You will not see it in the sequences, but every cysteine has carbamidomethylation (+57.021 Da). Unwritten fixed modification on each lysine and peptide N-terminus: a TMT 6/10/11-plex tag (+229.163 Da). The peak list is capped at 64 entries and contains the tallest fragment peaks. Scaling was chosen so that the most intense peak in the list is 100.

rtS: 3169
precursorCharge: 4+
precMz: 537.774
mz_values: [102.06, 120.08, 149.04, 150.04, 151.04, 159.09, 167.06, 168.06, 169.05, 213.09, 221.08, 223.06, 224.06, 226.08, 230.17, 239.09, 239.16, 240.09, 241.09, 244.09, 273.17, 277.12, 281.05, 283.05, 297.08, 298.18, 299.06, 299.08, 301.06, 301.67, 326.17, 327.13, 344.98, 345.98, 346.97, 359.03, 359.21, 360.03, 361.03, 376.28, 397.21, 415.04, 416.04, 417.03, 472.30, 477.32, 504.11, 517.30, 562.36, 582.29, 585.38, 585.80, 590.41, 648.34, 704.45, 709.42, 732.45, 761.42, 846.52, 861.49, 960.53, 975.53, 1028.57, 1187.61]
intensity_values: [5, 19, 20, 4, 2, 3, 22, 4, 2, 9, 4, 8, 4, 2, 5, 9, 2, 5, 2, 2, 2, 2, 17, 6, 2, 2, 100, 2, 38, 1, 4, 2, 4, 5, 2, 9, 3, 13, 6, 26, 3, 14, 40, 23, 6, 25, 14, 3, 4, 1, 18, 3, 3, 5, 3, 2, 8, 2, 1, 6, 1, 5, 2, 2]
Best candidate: VMGMLESCSSQFWK (confidence 90%)
PTMs: only the fixed ones; Theoretical neutral mass: 2147.0619 Da; Intensity explained: 13%; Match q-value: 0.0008; Residues whose order the peaks leave open: V1-G3, E6-Q11
Fragment ions: y1+ (376.28), y2+ (562.36), y3+ (709.42), b3+ (517.30), b4+ (648.34), b5+ (761.42), y2-NH3++ (273.17), immonium E (102.06), immonium F (120.08), immonium W (159.09), tag ion (230.17)
Probable second peptide in the scan: ELLFENPDIAANLTK, charge 4, m/z 537.31; its peaks: b2+ (472.30), y2+ (477.32), b3+ (585.38), y3+ (590.41), y4+ (704.45), b4+ (732.45), y6+ (846.52), b5+ (861.49), b6+ (975.53), b8+ (1187.61)

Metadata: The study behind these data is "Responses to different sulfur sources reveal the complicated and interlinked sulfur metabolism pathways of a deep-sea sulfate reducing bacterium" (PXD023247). Sample organism: Oceanidesulfovibrio marinus. Sample details: run type: fraction series; strain: CS1; material: cells. The digesting enzyme was trypsin. For these measurements the instrument was Q Exactive Plus and fragmentation was done by HCD.